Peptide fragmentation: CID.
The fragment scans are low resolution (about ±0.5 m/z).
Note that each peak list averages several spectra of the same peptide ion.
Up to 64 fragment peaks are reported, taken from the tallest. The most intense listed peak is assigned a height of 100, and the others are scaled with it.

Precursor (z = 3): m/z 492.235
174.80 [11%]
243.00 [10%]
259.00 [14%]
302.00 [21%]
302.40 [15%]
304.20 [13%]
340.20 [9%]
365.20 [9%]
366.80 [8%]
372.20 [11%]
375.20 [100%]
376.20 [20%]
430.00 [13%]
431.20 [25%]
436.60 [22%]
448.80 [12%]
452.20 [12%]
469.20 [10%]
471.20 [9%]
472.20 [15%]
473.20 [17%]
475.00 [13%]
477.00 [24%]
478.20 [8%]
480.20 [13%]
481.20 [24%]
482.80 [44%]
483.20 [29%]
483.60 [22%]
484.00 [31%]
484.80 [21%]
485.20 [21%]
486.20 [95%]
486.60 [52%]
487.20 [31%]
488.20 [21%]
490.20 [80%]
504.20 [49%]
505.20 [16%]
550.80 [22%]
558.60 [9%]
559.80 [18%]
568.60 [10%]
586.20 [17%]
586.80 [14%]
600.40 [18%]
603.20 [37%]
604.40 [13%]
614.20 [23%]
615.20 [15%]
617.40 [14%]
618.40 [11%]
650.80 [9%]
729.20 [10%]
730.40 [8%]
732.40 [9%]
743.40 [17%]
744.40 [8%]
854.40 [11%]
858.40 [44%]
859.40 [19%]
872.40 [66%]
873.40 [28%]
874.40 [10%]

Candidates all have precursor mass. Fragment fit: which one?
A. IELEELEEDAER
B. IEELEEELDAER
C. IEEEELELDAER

Answer: B

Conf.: almost certain
Ions assigned:
243.00: b2
304.20: y2
366.80: y6^2+
372.20: b3 or b6^2+
375.20: y3
376.20: y3 iso1
431.20: y7^2+
436.60: b7^2+
472.20: y4-H2O
486.20: p-H2O^3+
490.20: y4
550.80: b9^2+
603.20: y5
614.20: b5
650.80: b11^2+
732.40: y6
743.40: b6
744.40: b6 iso1
872.40: b7
873.40: b7 iso1